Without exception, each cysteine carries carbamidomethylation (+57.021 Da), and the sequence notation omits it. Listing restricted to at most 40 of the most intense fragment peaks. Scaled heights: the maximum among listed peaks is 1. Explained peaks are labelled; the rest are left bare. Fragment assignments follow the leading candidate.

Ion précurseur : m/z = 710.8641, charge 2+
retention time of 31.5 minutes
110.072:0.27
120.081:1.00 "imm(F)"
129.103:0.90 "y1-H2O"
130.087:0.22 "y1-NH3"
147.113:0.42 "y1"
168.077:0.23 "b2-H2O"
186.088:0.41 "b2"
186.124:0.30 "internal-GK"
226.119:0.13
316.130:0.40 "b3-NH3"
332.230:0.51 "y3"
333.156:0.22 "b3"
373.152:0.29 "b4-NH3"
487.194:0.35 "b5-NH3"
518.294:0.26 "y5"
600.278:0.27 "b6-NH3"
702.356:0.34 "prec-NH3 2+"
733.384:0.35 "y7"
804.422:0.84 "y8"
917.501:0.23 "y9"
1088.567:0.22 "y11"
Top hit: QGFGNIATNADGKK
Probability: 99%
Formula: C60H97N19O21 | Backbone bonds with an ion: 8 of 13 | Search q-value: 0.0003 | Precursor neutral mass: 1419.714 Da | Residues the ladder does not order: Q1-G2, G4-N5, T8-N9, A10-D11, G12-K13

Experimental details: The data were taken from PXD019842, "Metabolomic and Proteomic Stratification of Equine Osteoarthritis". Species: Equus caballus. Conditions of this sample: material: synovial fluid; extract: ProteoMiner depleted. Protein cleavage by trypsin. Tandem mass spectra were obtained on Q Exactive.